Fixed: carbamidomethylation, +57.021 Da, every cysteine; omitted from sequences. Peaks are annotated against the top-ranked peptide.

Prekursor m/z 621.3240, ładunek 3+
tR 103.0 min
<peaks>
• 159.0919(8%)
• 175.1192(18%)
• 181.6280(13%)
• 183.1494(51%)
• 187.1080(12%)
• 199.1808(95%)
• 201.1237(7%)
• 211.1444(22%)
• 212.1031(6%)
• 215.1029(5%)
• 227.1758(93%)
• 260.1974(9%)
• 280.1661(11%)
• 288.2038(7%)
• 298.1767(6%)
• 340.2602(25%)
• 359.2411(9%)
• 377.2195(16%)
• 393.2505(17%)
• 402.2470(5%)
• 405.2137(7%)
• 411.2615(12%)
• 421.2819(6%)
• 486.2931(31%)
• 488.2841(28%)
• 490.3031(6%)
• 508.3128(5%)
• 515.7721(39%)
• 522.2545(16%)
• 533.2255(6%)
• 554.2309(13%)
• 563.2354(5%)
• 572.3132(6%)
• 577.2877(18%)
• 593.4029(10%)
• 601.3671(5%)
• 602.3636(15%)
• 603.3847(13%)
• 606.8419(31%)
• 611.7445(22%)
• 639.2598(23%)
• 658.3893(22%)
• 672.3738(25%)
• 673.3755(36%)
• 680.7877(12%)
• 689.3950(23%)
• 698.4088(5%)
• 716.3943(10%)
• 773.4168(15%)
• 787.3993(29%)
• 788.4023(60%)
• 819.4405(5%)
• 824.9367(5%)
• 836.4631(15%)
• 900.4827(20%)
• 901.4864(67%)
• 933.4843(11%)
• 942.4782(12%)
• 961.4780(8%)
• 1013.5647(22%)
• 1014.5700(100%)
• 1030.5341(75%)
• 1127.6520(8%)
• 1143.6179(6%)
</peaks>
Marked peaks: 488.2841 (y4); 658.3893 (y6); 175.1192 (y1); 773.4168 (y7); 942.4782 (b8); 187.1080 (a2); 359.2411 (y3); 288.2038 (y2); 601.3671 (y5); 215.1029 (b2); 698.4088 (b6)
Assignment: DVIKEIEDFDGLEALR (confidence 90%)
Modified residues: none
Precursor error: +1.8 ppm
Cleavages seen: 10 of 15
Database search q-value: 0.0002
Measured neutral mass: 1860.950 Da
Residues the ladder does not order: D1-V2, I3-I6, E7-D8
Likely co-fragmented peptide: LLLIDWPELK (2+, m/z 620.37): 227.1758 (b2); 260.1974 (y2); 340.2602 (b3); 486.2931 (y4); 672.3738 (y5); 787.3993 (y6); 900.4827 (y7); 1013.5647 (y8)

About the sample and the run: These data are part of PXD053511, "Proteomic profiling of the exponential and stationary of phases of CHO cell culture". Taxon: Cricetulus griseus. Cells treated briefly with cycloheximide, pelleted, RIPA lysis with sonication, semi-automated SP3 tryptic digestion; nano-LC C18 (50 cm PepMap) 140 min gradient, Orbitrap Eclipse positive-mode DDA with HCD, Orbitrap MS2. Recorded for this sample: strain: CHO-K1GS (non-antibody producing); material: cell pellet; medium: CD FortiCHO with 4 mM L-glutamine; treatment: cycloheximide before harvest; dose: 100 µg/ml for 5 min; time: 96 h (exponential phase). The digestion used trypsin. Data were collected with HCD fragmentation on Orbitrap Eclipse.